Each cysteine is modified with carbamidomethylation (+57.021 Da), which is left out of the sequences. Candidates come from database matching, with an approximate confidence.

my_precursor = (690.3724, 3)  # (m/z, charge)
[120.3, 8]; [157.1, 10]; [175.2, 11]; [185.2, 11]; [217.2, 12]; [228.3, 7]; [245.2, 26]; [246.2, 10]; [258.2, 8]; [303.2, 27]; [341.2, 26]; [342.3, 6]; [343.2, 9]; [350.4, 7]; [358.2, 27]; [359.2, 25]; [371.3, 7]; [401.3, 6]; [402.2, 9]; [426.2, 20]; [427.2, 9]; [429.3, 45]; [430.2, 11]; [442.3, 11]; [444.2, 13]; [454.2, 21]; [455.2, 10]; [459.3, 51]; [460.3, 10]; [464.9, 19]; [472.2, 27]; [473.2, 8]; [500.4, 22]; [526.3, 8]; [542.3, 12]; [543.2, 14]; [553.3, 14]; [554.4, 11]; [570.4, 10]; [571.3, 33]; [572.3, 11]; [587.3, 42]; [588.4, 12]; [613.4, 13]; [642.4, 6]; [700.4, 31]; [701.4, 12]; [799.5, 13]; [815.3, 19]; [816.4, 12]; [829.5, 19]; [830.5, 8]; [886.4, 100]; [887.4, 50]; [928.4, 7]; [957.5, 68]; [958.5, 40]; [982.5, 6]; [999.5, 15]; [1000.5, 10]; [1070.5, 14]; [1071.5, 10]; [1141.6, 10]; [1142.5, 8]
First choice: EDNLVPFIAIAGEIQGVGAR, probability 99%
Modified residues: none
Formula: C92H149N25O29
Theoretical neutral mass: 2068.0953 Da
Precursor mass error: +0.0 ppm
Bonds covered: 15 of 19
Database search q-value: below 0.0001
Observed mass: 2068.095 Da
Residues the ladder does not order: E1-D2, N3-L4, V5-F7
Annotated peaks: 120.3: Imm-F, 157.1: y1-H2O, 175.2: y1, 217.2: a2, 228.3: y2-H2O, 245.2: b2, 246.2: y2, 303.2: y3, 341.2: b3-H2O, 402.2: y4, 442.3: y5-NH3, 444.2: a4 or y9²⁺, 454.2: b4-H2O, 459.3: y5, 460.3: y5 M+1, 464.9: b8²⁺, 472.2: b4, 473.2: b4 M+1, 543.2: a5, 553.3: b5-H2O, 571.3: y12²⁺ or b5, 587.3: y6, 588.4: y6 M+1, 700.4: y7, 799.5: y16²⁺, 815.3: b7, 816.4: b7 M+1, 829.5: y8, 830.5: y8 M+1, 886.4: y9, 887.4: y9 M+1, 928.4: b8, 957.5: y10, 958.5: y10 M+1, 982.5: b9-NH3, 999.5: b9, 1000.5: b9 M+1, 1070.5: y11, 1071.5: y11 M+1, 1141.6: y12, 1142.5: y12 M+1

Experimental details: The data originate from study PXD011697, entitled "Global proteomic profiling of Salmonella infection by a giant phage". The material is from Salmonella phage SPN3US. The protease used was trypsin. Run on Orbitrap Fusion Lumos. Expect fragment mass errors of up to 0.5 m/z.